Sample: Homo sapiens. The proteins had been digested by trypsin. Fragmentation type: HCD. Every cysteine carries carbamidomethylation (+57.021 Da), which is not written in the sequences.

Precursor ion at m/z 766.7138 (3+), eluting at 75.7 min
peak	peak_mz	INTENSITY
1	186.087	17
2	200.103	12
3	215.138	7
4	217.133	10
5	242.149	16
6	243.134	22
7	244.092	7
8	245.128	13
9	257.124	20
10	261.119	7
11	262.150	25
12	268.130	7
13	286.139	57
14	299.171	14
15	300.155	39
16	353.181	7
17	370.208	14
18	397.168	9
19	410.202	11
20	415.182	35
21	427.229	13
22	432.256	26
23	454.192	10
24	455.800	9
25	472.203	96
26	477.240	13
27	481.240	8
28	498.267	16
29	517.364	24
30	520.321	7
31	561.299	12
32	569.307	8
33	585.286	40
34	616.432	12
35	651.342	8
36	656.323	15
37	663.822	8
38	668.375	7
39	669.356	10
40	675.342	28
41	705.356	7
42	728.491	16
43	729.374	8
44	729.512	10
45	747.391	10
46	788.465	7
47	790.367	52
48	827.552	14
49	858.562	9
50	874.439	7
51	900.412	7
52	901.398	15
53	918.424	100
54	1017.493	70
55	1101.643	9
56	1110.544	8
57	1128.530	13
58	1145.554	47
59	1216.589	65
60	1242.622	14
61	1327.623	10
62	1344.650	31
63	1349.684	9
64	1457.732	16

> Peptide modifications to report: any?
Yes, the following: carbamylation on the N-terminus.

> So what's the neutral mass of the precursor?
The m/z less the proton mass (1.00728), all multiplied by 3, is 2297.120 Da.

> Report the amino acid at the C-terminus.
Arginine (R).

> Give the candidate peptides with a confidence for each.
[+43.0058]-ELEGLAGQLQAQVQDNEGLSR
P(correct): 99%

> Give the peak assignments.
y2 at 262.150; y4 at 432.256; y5 at 561.299; y6 at 675.342; y7 at 790.367; y8 at 918.424; y9 at 1017.493; y10 at 1145.554; y11 at 1216.589; y12 at 1344.650; y13 at 1457.732; y13^2+ at 729.374; b2 at 286.139; b3 at 415.182; b4 at 472.203; b5 at 585.286; b6 at 656.323; y8-18 at 900.412; y8-17 at 901.398; y10-17 at 1128.530; y12-17 at 1327.623; y12-18^2+ at 663.822; b2-18 at 268.130; b3-18 at 397.168; b4-18 at 454.192; int(GQ) at 186.087; int(QA) at 200.103; int(LE-28) at 215.138; int(QL) at 242.149; int(LE) at 243.134; int(QD) at 244.092; int(AGQ) at 257.124; int(GQL) at 299.171; int(LEG) at 300.155; int(QLQ) at 370.208; int(GQLQ) at 427.229

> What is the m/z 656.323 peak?
That peak, m/z 656.323, is b6: the first 6 residues (ELEGLA), charge 1+.

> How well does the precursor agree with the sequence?
The calculated m/z is 766.7155, so the error is -2.3 ppm.

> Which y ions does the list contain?
y2, y4, y5, y6, y7, y8, y9, y10, y11, y12 and y13.

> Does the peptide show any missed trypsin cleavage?
No missed cleavages.